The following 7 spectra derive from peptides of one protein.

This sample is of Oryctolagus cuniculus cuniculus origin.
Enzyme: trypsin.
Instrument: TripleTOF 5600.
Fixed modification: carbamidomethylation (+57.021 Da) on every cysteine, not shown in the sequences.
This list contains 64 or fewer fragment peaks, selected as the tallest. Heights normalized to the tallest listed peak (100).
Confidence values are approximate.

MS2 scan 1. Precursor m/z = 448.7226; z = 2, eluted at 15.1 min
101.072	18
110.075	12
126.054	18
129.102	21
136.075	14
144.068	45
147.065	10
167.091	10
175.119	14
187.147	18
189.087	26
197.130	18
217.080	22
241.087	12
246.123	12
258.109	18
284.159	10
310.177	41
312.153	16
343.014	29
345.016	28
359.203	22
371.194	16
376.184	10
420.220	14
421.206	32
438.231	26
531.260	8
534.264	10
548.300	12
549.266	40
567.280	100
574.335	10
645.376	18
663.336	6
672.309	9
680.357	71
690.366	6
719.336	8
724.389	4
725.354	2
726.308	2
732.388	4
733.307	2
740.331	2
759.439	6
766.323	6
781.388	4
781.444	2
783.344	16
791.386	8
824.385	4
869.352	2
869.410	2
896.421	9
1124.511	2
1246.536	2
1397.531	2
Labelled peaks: y2 +YK at 310.177; y3 +Q at 438.231; y4 +E at 567.280; y5 +I at 680.357; b2 +DT at 217.080; y1-H2O at 129.102; y3-H2O at 420.220; y3-NH3 at 421.206; y4-H2O at 549.266; y5-NH3 at 663.336; b3-H2O at 312.153; b6-NH3 at 733.307; a2 at 189.087; internal-EQ at 258.109; Imm-Y at 136.075
Match: DTIEQYK
Match confidence: very high
Competing matches: none in contention

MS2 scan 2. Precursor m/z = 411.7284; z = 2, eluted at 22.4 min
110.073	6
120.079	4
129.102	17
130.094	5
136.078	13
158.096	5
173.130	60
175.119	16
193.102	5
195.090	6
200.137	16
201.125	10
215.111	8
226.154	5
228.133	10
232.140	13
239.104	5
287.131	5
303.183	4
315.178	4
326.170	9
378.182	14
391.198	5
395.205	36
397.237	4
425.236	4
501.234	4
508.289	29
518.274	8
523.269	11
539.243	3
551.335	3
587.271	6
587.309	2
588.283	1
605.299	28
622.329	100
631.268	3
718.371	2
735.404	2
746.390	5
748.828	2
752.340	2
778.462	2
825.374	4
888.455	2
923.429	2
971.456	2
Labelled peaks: y1 +R at 175.119; y2 +G at 232.140; y3 +Y at 395.205; y4 +I at 508.289; y5 +N at 622.329; y6 +L at 735.404; b2 +SL at 201.125; y2-NH3 at 215.111; y3-NH3 at 378.182; y5-NH3 at 605.299; a2 at 173.130; internal-LN-CO at 200.137; internal-LN at 228.133; internal-NIY at 391.198; Imm-Y at 136.078
Match: SLNIYGR
Match confidence: very high
Competing matches: none in contention

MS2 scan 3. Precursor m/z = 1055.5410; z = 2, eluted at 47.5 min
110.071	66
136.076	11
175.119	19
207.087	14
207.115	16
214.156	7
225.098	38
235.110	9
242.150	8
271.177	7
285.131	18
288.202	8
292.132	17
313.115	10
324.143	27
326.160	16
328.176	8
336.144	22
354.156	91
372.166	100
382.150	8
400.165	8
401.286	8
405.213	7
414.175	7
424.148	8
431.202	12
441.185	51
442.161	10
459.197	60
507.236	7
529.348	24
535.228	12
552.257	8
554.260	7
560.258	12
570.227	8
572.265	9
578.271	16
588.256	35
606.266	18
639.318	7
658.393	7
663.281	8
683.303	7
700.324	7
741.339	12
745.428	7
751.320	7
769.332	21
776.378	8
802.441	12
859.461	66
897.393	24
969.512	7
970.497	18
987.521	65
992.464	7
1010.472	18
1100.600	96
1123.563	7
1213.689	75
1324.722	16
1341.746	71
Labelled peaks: y1 +R at 175.119; y2 +L at 288.202; y3 +I at 401.286; y4 +Q at 529.348; y5 +E at 658.393; y6 +S at 745.428; y7 +G at 802.441; y8 +G at 859.461; y9 +Q at 987.521; y10 +L at 1100.600; y11 +L at 1213.689; y12 +Q at 1341.746; b2 +SF at 235.110; b3 +H at 372.166; b4 +S at 459.197; b5 +F at 606.266; b6 +Y at 769.332; b7 +Q at 897.393; b8 +L at 1010.472; b9 +L at 1123.563; y2-NH3 at 271.177; y9-H2O at 969.512; y9-NH3 at 970.497; y12-NH3 at 1324.722; b3-H2O at 354.156; b4-H2O at 441.185; b5-H2O at 588.256; b6-H2O at 751.320; b8-H2O at 992.464; a2 at 207.115; a4 at 431.202; a5 at 578.271; a6 at 741.339; internal-HS-H2O at 207.087; internal-QL-CO at 214.156; internal-HS at 225.098; internal-QL at 242.150; internal-YQL at 405.213; internal-HSFY at 535.228; Imm-H at 110.071; Imm-Y at 136.076
Match: SFHSFYQLLQGGSEQILR
Match confidence: very high
Competing matches: none in contention

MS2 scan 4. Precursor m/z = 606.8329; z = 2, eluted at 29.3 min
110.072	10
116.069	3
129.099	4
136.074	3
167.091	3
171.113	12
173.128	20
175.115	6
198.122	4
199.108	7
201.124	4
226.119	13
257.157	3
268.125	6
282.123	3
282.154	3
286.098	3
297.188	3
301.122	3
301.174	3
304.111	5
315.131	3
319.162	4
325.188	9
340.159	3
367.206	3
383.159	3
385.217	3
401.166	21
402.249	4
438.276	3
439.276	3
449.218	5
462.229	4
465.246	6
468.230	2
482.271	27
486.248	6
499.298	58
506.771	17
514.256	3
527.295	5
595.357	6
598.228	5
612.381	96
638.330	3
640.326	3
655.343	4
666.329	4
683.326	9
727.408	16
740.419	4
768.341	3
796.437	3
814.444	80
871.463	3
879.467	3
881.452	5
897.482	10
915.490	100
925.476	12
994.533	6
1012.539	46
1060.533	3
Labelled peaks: y1 +R at 175.115; y3 +QV at 402.249; y4 +P at 499.298; y5 +L at 612.381; y6 +D at 727.408; y7 +S at 814.444; y8 +T at 915.490; y9 +P at 1012.539; y9++ at 506.771; b2 +SL at 201.124; b5 +PTS at 486.248; y2-NH3 at 257.157; y3-NH3 at 385.217; y4-NH3 at 482.271; y5-NH3 at 595.357; y7-H2O at 796.437; y8-H2O at 897.482; y9-H2O at 994.533; a2 at 173.128; internal-PT-CO at 171.113; internal-PQ-CO at 198.122; internal-PT at 199.108; internal-PQ at 226.119; internal-TSD at 304.111; internal-PQV at 325.188; internal-PTSD at 401.166
Match: SLPTSDLPQVR
Match confidence: very high
Competing matches: none in contention

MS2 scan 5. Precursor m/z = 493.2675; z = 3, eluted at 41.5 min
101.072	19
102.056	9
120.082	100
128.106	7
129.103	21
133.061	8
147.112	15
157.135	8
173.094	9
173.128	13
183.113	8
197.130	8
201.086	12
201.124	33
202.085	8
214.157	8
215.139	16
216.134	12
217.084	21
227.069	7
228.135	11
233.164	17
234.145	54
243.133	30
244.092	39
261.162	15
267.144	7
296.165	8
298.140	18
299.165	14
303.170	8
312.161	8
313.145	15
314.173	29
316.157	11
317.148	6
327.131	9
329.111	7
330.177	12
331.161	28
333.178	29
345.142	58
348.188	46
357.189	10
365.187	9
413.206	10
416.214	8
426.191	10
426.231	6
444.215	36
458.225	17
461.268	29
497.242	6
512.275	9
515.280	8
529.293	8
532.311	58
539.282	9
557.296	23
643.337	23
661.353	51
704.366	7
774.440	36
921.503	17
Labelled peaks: y1 +K at 147.112; y2 +S at 234.145; y3 +N at 348.188; y4 +L at 461.268; y5 +A at 532.311; y6 +E at 661.353; y7 +L at 774.440; y8 +F at 921.503; b2 +VT at 201.124; b4 +DQ at 444.215; b5 +I at 557.296; b6 +F at 704.366; y1-H2O at 129.103; y2-H2O at 216.134; y3-H2O at 330.177; y3-NH3 at 331.161; y5-NH3 at 515.280; y6-H2O at 643.337; b2-H2O at 183.113; b3-H2O at 298.140; b4-H2O at 426.191; b5-H2O at 539.282; a2 at 173.128; a4 at 416.214; internal-EA-CO at 173.094; internal-EA at 201.086; internal-NS at 202.085; internal-LE-CO at 215.139; internal-TD at 217.084; internal-LN at 228.135; internal-IF-CO at 233.164; internal-LE at 243.133; internal-DQ at 244.092; internal-IF at 261.162; internal-LEA at 314.173; internal-TDQ-H2O at 327.131; internal-TDQ at 345.142; internal-TDQI at 458.225; Imm-Q at 101.072; Imm-E at 102.056; Imm-F at 120.082
Match: VTDQIFLEALNSK
Match confidence: very high
Competing matches: none in contention

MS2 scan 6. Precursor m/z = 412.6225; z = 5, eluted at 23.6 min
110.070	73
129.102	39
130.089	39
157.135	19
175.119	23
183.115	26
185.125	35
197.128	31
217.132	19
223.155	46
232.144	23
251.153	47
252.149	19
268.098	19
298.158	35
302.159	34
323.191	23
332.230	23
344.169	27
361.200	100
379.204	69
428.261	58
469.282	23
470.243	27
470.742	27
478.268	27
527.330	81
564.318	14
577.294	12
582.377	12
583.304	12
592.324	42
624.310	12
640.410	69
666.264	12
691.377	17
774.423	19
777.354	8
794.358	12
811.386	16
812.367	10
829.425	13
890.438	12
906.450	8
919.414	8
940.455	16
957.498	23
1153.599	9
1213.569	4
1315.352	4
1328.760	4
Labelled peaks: y3 +GKK at 332.230; y4 +H at 469.282; y5 +L at 582.377; y7 +CS at 829.425; y8 +Q at 957.498; y10 +PV at 1153.599; y10++ at 577.294; b2 +HL at 251.153; b3 +Q at 379.204; b4 +V at 478.268; b5 +N at 592.324; b6 +V at 691.377; y1-H2O at 129.102; y8-NH3 at 940.455; y8-H2O++ at 470.243; y8-NH3++ at 470.742; b3-H2O at 361.200; b7-H2O at 774.423; a2 at 223.155; a5 at 564.318; internal-PV at 197.128; Imm-H at 110.070
Match: HLQVNVTNPVQCSLHGKK
Match confidence: very high
Competing matches: none in contention

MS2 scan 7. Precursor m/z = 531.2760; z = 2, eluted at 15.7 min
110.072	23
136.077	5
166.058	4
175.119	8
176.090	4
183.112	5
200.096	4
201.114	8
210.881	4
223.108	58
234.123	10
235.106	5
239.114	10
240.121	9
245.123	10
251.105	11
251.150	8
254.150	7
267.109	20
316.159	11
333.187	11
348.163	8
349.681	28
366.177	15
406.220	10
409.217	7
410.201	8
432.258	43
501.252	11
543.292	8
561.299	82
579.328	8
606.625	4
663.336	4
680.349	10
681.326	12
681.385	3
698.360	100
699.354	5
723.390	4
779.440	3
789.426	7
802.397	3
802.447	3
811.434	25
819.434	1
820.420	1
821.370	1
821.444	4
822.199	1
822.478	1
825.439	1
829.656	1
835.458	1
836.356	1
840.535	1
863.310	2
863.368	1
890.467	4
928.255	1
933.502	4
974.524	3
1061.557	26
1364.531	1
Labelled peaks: y1 +R at 175.119; y3 +AS at 333.187; y4 +V at 432.258; y5 +E at 561.299; y6 +H at 698.360; y6++ at 349.681; y7 +I at 811.434; y7++ at 406.220; y8 +Y at 974.524; b2 +SY at 251.105; b4 +IH at 501.252; y2-NH3 at 245.123; y3-NH3 at 316.159; y5-H2O at 543.292; y6-H2O at 680.349; y6-NH3 at 681.326; a2 at 223.108; internal-HE-CO at 239.114; internal-IH at 251.150; internal-HE at 267.109; internal-HEV at 366.177; Imm-H at 110.072; Imm-Y at 136.077
Match: SYIHEVASR
Match confidence: high
Competing matches: none in contention

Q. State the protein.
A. Unconventional myosin-Id (MYO1D, G1SVB5).

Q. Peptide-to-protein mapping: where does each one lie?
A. SLNIYGR (69-75), DTIEQYK (76-82), SFHSFYQLLQGGSEQILR (215-232), VTDQIFLEALNSK (481-493), SYIHEVASR (753-761), SLPTSDLPQVR (806-816), HLQVNVTNPVQCSLHGKK (974-991).

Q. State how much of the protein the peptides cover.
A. In residues: 83 of 1021, or 8%.